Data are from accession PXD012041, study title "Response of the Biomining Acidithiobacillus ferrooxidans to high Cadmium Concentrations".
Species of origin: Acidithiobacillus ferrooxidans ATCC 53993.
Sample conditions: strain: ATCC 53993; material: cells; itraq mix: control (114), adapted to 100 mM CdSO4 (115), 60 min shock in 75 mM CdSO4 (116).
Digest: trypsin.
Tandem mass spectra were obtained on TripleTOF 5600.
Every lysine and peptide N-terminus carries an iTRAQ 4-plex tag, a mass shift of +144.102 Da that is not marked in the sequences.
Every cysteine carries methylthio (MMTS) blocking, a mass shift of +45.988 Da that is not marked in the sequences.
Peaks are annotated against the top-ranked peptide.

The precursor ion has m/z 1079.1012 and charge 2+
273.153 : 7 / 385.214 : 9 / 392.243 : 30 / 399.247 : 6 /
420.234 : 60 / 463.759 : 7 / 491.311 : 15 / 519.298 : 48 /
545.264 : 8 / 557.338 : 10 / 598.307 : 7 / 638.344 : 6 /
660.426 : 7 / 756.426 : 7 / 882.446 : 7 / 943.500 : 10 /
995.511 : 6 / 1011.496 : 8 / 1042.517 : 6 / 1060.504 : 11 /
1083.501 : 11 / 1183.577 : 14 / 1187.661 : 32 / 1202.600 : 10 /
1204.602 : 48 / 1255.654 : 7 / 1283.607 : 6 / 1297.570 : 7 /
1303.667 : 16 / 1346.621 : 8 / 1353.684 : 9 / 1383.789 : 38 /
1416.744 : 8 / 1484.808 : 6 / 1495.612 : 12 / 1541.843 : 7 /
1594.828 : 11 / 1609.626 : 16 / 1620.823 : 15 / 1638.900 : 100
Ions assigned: 557.338 y5, 1187.661 y11, 1383.789 y13, 1484.808 y14, 1541.843 y15, 1638.900 y16, 420.234 b3, 519.298 b4, 392.243 a3
Assignment: AGFVPGTPVPFVLSSPALTR (confidence 90%)
Chemical formula: C99[13C]3H161N24[15N]O26
Calculated monoisotopic mass: 2156.2116 Da
Share of listed intensity explained: 51%
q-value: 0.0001
From protein: DUF3426 domain-containing protein (DN052_07230, A0A2W1KLS3)
Position in protein: 179-198
Observed mass: 2156.188 Da
Residues the ladder does not order: A1-F3, P8-V9, P10-S15, P16-R20